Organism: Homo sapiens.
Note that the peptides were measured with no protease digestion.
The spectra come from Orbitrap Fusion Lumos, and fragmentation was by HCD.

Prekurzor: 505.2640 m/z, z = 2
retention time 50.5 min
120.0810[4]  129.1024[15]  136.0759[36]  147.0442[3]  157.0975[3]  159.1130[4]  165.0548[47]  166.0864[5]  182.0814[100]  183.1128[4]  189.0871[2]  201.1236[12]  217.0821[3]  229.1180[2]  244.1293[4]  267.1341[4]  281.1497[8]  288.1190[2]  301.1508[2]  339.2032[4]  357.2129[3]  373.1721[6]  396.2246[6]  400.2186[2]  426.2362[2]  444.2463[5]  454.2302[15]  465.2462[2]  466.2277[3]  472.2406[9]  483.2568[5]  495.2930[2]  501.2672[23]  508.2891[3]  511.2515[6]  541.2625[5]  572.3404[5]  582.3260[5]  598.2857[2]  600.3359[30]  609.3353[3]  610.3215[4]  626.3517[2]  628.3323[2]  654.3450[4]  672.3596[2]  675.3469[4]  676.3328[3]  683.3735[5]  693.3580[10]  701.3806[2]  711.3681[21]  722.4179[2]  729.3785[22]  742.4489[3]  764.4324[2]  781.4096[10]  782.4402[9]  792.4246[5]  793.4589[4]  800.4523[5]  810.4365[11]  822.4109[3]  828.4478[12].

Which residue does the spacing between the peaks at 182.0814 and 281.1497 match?
The separation is 99.0683, consistent with valine (V) at residue mass 99.0684.

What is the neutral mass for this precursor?
1008.513 Da, found by subtracting 1.00728 from the m/z and multiplying the difference by 2.

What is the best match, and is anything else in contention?
EVKDSLGVY - 99%

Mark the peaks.
182.08 [y1+], 136.08 [Y immonium], 729.38 [b7+], 711.37 [b7-H2O+], 454.23 [b4-H2O+], 129.10 [int. GV-CO], 828.45 [b8+], 201.12 [a2+], 810.44 [b8-H2O+], 781.41 [y7+], 472.24 [b4+], 281.15 [y2+], 373.17 [int. DSLG], 800.45 [a8+], 444.25 [a4+], 541.26 [b5-H2O+], 339.20 [b3-H2O+], 654.35 [b6-H2O+], 244.13 [int. KD], 357.21 [b3+], 157.10 [int. GV], 229.12 [b2+], 672.36 [b6+], 701.38 [a7+]